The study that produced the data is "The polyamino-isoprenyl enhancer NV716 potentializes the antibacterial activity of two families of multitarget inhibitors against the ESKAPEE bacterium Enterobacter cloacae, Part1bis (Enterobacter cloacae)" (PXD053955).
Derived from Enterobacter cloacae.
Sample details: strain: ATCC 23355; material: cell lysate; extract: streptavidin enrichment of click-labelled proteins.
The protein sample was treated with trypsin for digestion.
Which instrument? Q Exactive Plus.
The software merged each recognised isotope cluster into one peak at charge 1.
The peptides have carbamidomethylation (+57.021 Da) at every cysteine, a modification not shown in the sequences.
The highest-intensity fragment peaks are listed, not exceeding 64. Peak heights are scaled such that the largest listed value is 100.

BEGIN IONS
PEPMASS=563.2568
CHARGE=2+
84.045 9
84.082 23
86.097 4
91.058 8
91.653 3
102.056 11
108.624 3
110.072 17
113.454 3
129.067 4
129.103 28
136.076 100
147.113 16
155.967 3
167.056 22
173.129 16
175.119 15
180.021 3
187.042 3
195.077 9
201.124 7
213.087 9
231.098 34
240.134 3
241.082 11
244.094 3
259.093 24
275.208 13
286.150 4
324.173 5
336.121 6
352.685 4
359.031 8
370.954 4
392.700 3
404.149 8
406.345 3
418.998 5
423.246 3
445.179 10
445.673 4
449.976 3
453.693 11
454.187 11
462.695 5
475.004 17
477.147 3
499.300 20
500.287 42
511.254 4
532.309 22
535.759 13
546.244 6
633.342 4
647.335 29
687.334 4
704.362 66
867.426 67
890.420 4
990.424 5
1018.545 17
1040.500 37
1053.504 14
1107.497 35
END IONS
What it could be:
1. EEYGN(+0.98)GAEKK (secure)
PTMs: deamidation on N5
Error: +0.4 ppm
Cleavages seen: 6 of 9
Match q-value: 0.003
Neutral mass: 1124.499 Da
Order not fixed by the main ion series: G6-E8
Peak labels: 84.045 imm E-H2O, 84.082 imm K-NH3, 102.056 a1, 129.067 internal GA, 129.103 y1-H2O, 136.076 imm Y, 147.113 y1, 231.098 a2, 241.082 b2-H2O, 244.094 internal N(+0.98)GA, 259.093 b2, 275.208 y2, 324.173 y6^2+, 336.121 internal YGN(+0.98), 352.685 y7^2+, 404.149 b3-H2O, 532.309 y5, 647.335 y6, 687.334 y7-NH3, 704.362 y7, 867.426 y8